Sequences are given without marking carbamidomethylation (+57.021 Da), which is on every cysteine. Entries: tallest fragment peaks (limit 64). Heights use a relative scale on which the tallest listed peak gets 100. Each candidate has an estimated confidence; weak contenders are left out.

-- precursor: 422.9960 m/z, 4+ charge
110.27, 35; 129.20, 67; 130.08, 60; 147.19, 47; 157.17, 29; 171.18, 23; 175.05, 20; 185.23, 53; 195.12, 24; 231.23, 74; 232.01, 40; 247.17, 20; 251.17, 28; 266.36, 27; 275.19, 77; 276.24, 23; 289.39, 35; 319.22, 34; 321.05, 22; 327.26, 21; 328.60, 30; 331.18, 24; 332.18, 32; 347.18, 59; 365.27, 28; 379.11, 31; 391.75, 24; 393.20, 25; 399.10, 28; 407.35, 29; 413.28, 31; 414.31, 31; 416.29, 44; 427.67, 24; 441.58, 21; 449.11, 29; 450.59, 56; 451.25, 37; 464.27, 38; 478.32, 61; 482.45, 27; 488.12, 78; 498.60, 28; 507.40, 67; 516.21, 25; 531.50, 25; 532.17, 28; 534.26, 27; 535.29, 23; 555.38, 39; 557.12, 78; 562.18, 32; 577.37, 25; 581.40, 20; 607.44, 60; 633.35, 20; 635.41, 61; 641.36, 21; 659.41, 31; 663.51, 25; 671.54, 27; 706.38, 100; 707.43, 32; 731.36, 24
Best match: VKHIVVLGHATCGGIK 0.99
Elemental formula: C75H129N23O19S | Calculated mass: 1687.9556 Da | Mass error: -0.4 ppm | Cleavages seen: 9 of 15 | Observed mass: 1687.955 Da
Matched peaks:
y7	706.38
y11²⁺	557.12
y14³⁺	488.12
y10²⁺	507.40
b4	478.32
y6	635.41
y1	147.19
Imm-H	110.27
b5²⁺	289.39
y7 isotope	707.43
b3	365.27
y5	534.26
b5	577.37
y5-H2O	516.21
y14²⁺	731.36

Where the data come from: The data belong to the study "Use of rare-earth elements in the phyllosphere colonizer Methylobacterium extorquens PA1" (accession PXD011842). The analysed material came from Methylorubrum extorquens PA1. The sample: strain: PA1; material: bacterial cells; setting: in planta (Arabidopsis thaliana phyllosphere). Enzyme: trypsin. How were the spectra acquired? On Orbitrap Fusion, using HCD. The fragment scans are low resolution (about ±0.5 m/z).